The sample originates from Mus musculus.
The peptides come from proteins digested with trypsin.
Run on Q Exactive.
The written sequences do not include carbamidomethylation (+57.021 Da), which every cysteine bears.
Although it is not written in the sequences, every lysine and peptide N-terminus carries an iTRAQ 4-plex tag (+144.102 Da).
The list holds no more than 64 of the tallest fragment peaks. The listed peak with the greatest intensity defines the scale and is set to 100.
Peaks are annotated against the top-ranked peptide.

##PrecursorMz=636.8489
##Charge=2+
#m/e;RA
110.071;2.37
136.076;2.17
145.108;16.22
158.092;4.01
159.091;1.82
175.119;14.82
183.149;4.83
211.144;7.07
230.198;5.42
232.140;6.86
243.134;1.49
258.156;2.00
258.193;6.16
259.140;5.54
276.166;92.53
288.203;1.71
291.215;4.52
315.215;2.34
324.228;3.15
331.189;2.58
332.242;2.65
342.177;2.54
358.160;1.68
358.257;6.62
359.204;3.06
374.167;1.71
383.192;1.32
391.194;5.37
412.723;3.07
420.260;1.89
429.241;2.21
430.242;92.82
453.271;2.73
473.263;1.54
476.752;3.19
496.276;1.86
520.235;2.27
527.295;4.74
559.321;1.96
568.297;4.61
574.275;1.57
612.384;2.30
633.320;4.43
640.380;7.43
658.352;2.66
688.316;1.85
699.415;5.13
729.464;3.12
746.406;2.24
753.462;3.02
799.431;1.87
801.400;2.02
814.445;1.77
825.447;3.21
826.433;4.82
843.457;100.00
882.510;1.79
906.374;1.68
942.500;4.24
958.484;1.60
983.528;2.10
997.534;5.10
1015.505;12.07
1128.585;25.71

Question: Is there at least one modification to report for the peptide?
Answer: No modification to report.

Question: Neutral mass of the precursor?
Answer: 1271.683 Da [(m/z − 1.00728) × 2].

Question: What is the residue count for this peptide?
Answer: Residues: 10.

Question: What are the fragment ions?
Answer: 145.108 [whole tag], 158.092 [y1-NH3], 175.119 [y1], 183.149 [PL-CO internal], 211.144 [PL internal], 230.198 [a1], 243.134 [LE internal], 258.156 [y2-H2O], 258.193 [b1], 259.140 [y2-NH3], 276.166 [y2], 315.215 [b2], 324.228 [PLL internal], 358.160 [LED internal], 374.167 [y3-NH3], 383.192 [GDPL internal], 391.194 [y3], 430.242 [b3], 453.271 [PLLE internal], 520.235 [y4], 527.295 [b4], 568.297 [PLLED internal], 612.384 [a5], 633.320 [y5], 640.380 [b5], 746.406 [y6], 753.462 [b6], 825.447 [y7-H2O], 826.433 [y7-NH3], 843.457 [y7], 882.510 [b7], 958.484 [y8], 997.534 [b8], 1015.505 [y9]

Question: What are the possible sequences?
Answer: LGDPLLEDTR
Certainty: 99%
Lower-ranked matches: none

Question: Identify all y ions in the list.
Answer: y1, y2, y3, y4, y5, y6, y7, y8 and y9.

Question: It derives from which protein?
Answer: 4-trimethylaminobutyraldehyde dehydrogenase (Aldh9a1, Q9JLJ2), residues 317 to 326.

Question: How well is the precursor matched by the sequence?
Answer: The calculated m/z is 636.8494, so the error is -0.8 ppm.

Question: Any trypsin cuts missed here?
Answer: It has none.